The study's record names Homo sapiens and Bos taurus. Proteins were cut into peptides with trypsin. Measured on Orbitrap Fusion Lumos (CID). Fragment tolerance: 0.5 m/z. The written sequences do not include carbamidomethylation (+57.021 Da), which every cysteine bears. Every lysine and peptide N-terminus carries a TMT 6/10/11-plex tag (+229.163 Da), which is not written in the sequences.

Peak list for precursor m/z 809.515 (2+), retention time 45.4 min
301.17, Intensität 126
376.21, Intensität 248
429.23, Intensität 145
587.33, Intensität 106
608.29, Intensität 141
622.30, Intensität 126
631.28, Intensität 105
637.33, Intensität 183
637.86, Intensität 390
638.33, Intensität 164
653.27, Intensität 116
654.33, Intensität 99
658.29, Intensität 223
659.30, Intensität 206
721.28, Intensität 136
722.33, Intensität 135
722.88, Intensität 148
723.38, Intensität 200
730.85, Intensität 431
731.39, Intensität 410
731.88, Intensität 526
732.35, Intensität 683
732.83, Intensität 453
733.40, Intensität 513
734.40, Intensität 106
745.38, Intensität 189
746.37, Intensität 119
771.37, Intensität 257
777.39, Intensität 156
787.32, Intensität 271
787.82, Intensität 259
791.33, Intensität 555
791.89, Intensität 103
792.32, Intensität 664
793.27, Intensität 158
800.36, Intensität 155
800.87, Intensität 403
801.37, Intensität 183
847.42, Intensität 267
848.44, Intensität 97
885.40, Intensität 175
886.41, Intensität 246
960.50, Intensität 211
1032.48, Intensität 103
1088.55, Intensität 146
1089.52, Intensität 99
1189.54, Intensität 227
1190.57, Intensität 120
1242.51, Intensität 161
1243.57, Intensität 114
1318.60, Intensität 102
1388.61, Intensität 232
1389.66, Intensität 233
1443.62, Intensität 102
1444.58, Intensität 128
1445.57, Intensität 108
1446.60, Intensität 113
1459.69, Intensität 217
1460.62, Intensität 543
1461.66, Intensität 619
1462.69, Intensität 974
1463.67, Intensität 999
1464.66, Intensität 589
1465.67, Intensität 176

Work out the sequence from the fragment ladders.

The neutral mass calculated from the precursor m/z 809.515 and charge 2+ is 1617.015 Da.

Stepping through the y ions from the C-terminus, beginning from water plus a proton (19.018):
y1 376.21: +357.19 = K(+229.16)
y3 847.42: +471.21 = a gap (could be K(+229.16) + N, in either order)
y4 960.50: +113.08 = L/I
y5 1088.55: +128.05 = Q
y6 1189.54: +100.99 = T
Delta (MH+ - last y): 428.48 = a gap (could be A + Q, after taking off the terminal +229.16, in either order)

Starting from a proton (1.007), the b series reads from the N-terminus:
b1 301.17: +300.16 = A with the terminal +229.16
b2 429.23: +128.06 = Q
b4 658.29: +229.06 = a gap (could be D + N, or Q + T, in either order)
b5 771.37: +113.08 = L/I
b6 885.40: +114.03 = N
Mass difference, last b ion to MH+ minus H2O: 714.61 = perhaps K(+229.16) + K(+229.16)

Across the two ladders, b 885.40 to the complement of y 376.21: 357.42 = K(+229.16)

Matched to AQTQLNKK, 1617.018 Da calc. The mass differences alone cannot distinguish L from I.

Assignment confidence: 0.99
Fragment matches:
| m/z | ion |
|---|---|
| 800.87 | p-H2O 2+ |
| 847.42 | y(3) |
| 771.37 | b(5) |
| 376.21 | y(1) |
| 1189.54 | y(6) |
| 658.29 | b(4) |
| 960.50 | y(4) |
| 885.40 | b(6) |
| 1088.55 | y(5) |
| 429.23 | b(2) |
| 301.17 | b(1) |
| 1190.57 | y(6) isotope |
| 1089.52 | y(5) isotope |
| 848.44 | y(3) isotope |